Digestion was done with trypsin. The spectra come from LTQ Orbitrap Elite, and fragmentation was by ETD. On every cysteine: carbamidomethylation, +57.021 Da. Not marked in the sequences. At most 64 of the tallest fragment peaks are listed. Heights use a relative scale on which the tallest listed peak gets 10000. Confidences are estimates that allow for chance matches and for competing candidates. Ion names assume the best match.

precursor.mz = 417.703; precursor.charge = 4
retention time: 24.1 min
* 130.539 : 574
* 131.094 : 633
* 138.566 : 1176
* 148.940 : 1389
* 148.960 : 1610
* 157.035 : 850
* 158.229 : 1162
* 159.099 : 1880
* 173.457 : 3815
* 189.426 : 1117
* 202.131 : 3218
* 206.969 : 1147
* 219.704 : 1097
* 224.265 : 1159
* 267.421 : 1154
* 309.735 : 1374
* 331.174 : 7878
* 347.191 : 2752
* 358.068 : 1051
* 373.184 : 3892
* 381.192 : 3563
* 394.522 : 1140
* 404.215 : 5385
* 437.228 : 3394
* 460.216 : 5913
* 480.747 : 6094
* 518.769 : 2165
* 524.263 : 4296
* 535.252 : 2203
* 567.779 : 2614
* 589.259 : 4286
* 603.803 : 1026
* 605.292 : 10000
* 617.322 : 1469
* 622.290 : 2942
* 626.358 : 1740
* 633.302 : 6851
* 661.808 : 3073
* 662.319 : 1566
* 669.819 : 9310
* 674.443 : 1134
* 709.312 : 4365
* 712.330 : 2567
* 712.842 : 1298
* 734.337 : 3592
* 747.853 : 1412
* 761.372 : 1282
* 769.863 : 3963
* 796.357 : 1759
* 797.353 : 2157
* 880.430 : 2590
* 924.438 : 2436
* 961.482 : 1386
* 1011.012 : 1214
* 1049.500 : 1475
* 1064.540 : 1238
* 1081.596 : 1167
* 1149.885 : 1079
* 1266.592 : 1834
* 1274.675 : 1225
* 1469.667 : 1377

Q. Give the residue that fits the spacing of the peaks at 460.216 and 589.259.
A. The two peaks differ by 129.043; this matches glutamate (E), residue mass 129.043.

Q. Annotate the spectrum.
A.
* 131.094 = z1
* 202.131 = z2
* 331.174 = z3
* 460.216 = z4
* 589.259 = z5
* 373.184 = z6²⁺
* 437.228 = z7²⁺
* 480.747 = z8²⁺
* 524.263 = z9²⁺
* 567.779 = z10²⁺
* 633.302 = z11²⁺
* 661.808 = z12²⁺
* 712.330 = z13²⁺
* 347.191 = c3
* 404.215 = c4
* 535.252 = c5
* 622.290 = c6
* 709.312 = c7
* 796.357 = c8
* 924.438 = c9
* 605.292 = c11²⁺
* 669.819 = c12²⁺
* 734.337 = c13²⁺
* 769.863 = c14²⁺
* 1266.592 = z11+H

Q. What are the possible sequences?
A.
  EVTGMSSSKREEEAK 99%

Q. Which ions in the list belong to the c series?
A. c3, c4, c5, c6, c7, c8, c9, c11, c12, c13 and c14.

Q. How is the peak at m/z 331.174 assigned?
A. For m/z 331.174, the assignment is z3: the last 3 residues (EAK), charge 1+.

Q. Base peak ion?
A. It is c11²⁺ at m/z 605.292: the first 11 residues (EVTGMSSSKRE), charge 2+.